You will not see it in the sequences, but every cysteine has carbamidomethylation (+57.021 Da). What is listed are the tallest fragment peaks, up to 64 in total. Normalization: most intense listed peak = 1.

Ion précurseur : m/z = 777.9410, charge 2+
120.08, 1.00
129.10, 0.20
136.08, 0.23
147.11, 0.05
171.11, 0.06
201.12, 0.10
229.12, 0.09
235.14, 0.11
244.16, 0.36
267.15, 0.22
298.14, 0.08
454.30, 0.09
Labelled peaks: {"129.10": "y1-H2O", "147.11": "y1", "201.12": "a2", "229.12": "b2", "244.16": "y2", "298.14": "b3-H2O", "454.30": "y4"}
Likeliest peptide: VESVSQSLASLPIPK (high)
Modifications: none; Elemental formula: C69H119N17O23; Monoisotopic mass: 1553.8665 Da; Precursor error: +0.6 ppm; Intensity explained: 38%; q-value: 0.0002; Measured neutral mass: 1553.867 Da

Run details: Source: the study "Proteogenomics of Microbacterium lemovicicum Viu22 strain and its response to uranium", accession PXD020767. The biological material was derived from Microbacterium sp. LEw-1055. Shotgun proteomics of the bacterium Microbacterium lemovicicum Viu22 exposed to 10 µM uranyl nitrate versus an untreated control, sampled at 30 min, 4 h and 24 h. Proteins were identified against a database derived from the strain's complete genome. The sample: strain: Viu22. The enzyme used for digestion was trypsin. Which instrument? Q Exactive HF.